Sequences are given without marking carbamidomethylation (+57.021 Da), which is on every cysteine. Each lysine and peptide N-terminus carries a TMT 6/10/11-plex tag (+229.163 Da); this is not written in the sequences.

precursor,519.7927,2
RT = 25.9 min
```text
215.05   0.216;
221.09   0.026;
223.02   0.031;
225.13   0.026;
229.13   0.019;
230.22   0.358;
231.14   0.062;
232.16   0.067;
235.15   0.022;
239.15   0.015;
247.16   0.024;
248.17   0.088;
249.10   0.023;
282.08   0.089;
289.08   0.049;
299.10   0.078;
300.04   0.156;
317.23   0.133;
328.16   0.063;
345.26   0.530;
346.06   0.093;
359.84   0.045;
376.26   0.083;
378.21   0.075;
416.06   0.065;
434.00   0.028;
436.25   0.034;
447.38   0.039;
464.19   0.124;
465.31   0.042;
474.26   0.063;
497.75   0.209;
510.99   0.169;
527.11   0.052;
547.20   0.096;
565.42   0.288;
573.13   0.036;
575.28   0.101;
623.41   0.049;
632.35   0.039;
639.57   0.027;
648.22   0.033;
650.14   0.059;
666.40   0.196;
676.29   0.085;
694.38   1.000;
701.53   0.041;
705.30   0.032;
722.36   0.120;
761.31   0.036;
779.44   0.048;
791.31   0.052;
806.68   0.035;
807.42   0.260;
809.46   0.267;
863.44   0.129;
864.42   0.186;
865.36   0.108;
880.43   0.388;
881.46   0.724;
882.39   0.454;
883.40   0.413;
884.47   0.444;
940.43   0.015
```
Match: SFTELGR [99%]
Chemical formula: C43[13C]4H76N11[15N]O14; Intensity explained: 42%; Cleavages seen: 6 of 6; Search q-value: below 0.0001; Protein: Carotenoid-cleaving dioxygenase, mitochondrial (Bco2, Q99NF1); Location: 508-514
Peak assignments: 694.38 is b(4) | 345.26 is y(3) | 565.42 is b(3) | 807.42 is b(5) | 215.05 is y(2)-NH3 | 864.42 is b(6) | 510.99 is parent-H2O++ | 317.23 is b(1) | 464.19 is b(2) | 722.36 is y(6) | 865.36 is b(6) M+1 | 575.28 is y(5) | 547.20 is b(3)-H2O | 676.29 is b(4)-H2O | 232.16 is y(2) | 474.26 is y(4) | 328.16 is y(3)-NH3 | 779.44 is a(5) | 465.31 is b(2) M+1 | 436.25 is a(2) | 705.30 is y(6)-NH3

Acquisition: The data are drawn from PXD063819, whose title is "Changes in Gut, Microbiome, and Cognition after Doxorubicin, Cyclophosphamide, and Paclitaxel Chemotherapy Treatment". Source species: Mus musculus. The proteins underwent trypsin digestion. Data acquired on Orbitrap Eclipse. Fragment m/z values are accurate only to about 0.5.